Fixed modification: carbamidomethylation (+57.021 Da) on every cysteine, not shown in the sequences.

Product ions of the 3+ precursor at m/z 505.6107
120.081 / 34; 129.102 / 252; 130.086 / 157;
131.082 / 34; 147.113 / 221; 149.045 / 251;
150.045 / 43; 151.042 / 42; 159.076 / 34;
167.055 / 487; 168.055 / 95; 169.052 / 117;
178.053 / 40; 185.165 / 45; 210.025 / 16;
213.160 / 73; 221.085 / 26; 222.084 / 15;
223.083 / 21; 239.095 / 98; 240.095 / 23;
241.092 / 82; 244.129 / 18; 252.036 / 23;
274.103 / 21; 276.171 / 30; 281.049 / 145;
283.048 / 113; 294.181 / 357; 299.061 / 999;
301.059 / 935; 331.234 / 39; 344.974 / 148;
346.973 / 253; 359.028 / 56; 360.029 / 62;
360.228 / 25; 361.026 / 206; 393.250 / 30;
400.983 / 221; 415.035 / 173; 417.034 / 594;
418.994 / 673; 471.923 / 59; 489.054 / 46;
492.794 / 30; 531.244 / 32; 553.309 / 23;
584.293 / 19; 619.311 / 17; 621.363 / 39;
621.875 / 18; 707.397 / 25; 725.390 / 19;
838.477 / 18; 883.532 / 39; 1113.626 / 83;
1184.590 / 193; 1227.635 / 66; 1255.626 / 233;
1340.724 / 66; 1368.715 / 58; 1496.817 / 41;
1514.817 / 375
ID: TGDKETPARLDAIK
Est. probability: 0.90
Mods: none
Formula: C64H111N19O23
Monoisotopic mass: 1513.8100 Da
Precursor mass error: +0.2 ppm
Cleavages seen: 8 of 13
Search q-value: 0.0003
Stretches of unproven order: T1-G2, P7-D11
Marked peaks:
147.113 y1
331.234 y3
883.532 y8
492.794 y9(2+)
1113.626 y10
621.363 y11(2+)
159.076 b2
274.103 b3
531.244 b5
1184.590 b11
1255.626 b12
1368.715 b13
129.102 y1-H2O
130.086 y1-NH3
619.311 b12-H2O(2+)
131.082 a2
1227.635 a12
1340.724 a13
1514.817 p

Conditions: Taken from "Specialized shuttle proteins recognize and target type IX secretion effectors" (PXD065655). Sample origin: Flavobacterium johnsoniae. Experimental condition: strain: CJ1827 (streptomycin-resistant derivative of ATCC 17061); material: cell lysate; medium: Casitone Yeast Extract (CYE); extract: anti-GFP co-immunoprecipitation after DSSO cross-linking. Digestion was done with trypsin. Spectrometer: Q Exactive Plus. Peaks come from MaxQuant's processed lists, in which most multiply charged fragments are given as 1+.